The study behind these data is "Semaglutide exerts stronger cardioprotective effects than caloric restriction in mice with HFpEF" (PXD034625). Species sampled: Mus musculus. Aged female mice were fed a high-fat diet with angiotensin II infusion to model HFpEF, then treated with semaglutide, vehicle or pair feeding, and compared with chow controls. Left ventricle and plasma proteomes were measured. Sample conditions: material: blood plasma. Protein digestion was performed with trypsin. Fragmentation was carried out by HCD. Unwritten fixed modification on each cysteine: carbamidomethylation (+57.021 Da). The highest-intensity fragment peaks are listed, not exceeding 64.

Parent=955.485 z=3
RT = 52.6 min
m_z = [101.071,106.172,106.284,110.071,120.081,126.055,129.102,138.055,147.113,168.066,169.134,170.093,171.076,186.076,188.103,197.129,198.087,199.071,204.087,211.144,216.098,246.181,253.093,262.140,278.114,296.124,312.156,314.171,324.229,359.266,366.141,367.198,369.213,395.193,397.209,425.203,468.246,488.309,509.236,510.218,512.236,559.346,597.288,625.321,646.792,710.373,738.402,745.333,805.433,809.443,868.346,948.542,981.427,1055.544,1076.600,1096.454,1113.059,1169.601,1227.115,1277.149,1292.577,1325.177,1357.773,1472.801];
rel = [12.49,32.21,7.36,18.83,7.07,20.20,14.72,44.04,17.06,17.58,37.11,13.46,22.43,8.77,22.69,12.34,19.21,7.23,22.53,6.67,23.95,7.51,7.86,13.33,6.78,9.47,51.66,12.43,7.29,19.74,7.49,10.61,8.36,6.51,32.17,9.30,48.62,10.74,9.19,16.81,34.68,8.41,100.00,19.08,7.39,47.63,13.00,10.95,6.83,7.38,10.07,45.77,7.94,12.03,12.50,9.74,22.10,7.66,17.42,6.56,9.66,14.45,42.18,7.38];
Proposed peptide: QSPVDIDTAT[Formyl]AQHDPALQPLLISYDK
Est. probability: 0.45
Close rivals: QSPVDIDT[Formyl]ATAQHDPALQPLLISYDK - 0.45
Localization is not certain.
Observed mass: 2863.433 Da
Labelled peaks (first sequence):
- a1+, 101.071
- Imm-H, 110.071
- y1-H2O+, 129.102
- y1+, 147.113
- a2+, 188.103
- b2-H2O+, 198.087
- b2-NH3+, 199.071
- b2+, 216.098
- y2+, 262.140
- b3-NH3+, 296.124
- internal-PVD, 312.156
- internal-PLL, 324.229
- b4-NH3+, 395.193
- internal-DPAL, 397.209
- y3+, 425.203
- b5-H2O+, 509.236
- b5-NH3+, 510.218
- y4+, 512.236
- y5+, 625.321
- y6+, 738.402
- b14-H2O++, 745.333
- y14++, 805.433
- y8+, 948.542
- y19++, 1055.544
- y9+, 1076.600
- y20++, 1113.059
- y21++, 1169.601
- y22++, 1227.115
- y24++, 1325.177
- y12+, 1357.773
- y13+, 1472.801